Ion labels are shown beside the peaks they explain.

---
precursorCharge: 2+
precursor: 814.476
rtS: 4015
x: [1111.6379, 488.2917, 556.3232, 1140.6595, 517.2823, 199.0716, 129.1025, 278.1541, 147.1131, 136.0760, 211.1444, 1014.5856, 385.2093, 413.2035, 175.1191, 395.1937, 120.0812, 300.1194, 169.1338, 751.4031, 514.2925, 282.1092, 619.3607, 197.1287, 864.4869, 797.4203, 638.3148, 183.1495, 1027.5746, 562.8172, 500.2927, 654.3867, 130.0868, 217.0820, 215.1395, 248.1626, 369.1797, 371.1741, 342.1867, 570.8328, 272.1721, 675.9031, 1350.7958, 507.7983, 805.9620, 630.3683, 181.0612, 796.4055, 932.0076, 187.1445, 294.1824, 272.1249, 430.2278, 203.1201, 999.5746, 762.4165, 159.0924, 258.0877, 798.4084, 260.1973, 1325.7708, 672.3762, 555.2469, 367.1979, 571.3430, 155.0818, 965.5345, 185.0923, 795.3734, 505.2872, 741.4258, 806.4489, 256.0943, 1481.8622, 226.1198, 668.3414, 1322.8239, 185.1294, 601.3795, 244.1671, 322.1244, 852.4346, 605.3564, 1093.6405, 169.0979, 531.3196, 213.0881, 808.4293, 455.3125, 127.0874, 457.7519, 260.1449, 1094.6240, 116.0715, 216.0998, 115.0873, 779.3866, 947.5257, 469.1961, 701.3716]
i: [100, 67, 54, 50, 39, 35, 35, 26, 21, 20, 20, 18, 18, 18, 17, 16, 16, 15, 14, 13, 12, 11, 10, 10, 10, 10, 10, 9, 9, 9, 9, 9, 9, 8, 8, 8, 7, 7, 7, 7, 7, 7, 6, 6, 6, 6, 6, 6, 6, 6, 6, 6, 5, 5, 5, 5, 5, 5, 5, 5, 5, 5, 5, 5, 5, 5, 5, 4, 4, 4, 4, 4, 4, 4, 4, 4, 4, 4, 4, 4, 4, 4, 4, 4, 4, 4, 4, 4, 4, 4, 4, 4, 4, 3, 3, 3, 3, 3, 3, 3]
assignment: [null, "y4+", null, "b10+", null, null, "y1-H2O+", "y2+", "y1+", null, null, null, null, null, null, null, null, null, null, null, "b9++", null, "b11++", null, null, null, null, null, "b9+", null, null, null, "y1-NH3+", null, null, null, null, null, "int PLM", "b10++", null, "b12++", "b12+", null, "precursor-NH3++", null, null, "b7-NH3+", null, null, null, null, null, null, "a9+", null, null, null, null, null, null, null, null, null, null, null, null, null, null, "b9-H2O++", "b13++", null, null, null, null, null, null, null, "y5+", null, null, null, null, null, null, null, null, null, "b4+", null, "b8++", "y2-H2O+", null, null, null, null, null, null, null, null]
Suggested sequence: RGLKPSC(+71.04)TIIPLMK (70%)
Measured neutral mass: 1626.937 Da

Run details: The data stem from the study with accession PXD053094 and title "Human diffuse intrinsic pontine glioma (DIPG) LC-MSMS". The specimen is from Homo sapiens. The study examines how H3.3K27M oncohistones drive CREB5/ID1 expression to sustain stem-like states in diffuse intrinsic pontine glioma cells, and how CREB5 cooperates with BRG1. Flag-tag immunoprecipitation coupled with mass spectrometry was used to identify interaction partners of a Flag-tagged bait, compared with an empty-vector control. Digestion: trypsin. The fragmentation method was HCD, and the measurements were made on Q Exactive HF.